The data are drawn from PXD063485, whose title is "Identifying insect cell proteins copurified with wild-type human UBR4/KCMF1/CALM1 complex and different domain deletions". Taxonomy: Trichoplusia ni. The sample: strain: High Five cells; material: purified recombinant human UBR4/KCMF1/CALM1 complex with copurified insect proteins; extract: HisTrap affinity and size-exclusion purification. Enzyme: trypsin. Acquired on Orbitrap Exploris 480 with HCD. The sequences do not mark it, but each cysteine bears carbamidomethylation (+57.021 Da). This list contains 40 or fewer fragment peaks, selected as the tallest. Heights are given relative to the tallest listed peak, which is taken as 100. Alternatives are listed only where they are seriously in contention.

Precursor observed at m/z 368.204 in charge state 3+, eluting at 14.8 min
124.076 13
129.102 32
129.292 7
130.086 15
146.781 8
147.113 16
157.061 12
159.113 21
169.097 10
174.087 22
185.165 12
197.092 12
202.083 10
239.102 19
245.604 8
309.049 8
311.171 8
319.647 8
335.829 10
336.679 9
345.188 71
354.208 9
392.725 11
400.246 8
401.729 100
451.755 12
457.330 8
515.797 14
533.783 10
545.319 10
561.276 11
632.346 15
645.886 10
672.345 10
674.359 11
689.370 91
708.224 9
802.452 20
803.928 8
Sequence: NSVIGSNRQK (99%)
Calculated mass: 1101.5891 Da
Intensity explained: 62%
Bond coverage: 6 of 9
Taxon: Trichoplusia ni
Neutral mass: 1101.590 Da
Fragment assignments:
147.113 y1
545.319 y4
632.346 y5
689.370 y6
345.188 y6²⁺
802.452 y7
401.729 y7²⁺
202.083 b2
129.102 y1-H2O
130.086 y1-NH3
672.345 y6-NH3
336.679 y6-NH3²⁺
392.725 y7-H2O²⁺
174.087 a2